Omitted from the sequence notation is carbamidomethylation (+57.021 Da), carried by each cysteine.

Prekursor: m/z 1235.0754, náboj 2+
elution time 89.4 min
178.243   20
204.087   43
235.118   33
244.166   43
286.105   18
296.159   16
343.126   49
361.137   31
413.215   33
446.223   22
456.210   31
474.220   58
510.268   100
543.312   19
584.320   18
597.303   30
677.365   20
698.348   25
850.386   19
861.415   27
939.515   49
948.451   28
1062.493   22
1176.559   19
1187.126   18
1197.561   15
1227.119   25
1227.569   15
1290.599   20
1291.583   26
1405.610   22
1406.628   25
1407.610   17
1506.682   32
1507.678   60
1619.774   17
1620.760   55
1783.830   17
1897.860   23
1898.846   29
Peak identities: y3 +HEK (413.22); y4 +P (510.27); y5 +S (597.30); y6 +T (698.35); y7 +Y (861.42); y8 +S (948.45); y9 +N (1062.49); y11 +DL (1290.60); y12 +D (1405.61); y13 +T (1506.68); y14 +L (1619.77); b4 (361.14); b5 +L (474.22); b8 +VNY (850.39); b3-18 (286.11); b4-18 (343.13); b5-18 (456.21); a5 (446.22); internal PH (235.12)
Proposed sequence: DSTGLVNYLTDDLNSYTSPHEK, confident, 99%
Molecular formula: C106H161N27O41 | Theoretical neutral mass: 2468.1343 Da | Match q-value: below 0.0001 | From protein: Ankyrin-2 (Ank2, Q8C8R3) | Precursor neutral mass: 2468.136 Da

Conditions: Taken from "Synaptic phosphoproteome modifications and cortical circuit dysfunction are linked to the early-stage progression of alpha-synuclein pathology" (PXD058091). The sample was taken from Mus musculus. The protease here was trypsin. Instrument: Orbitrap Fusion Lumos; fragmentation: HCD.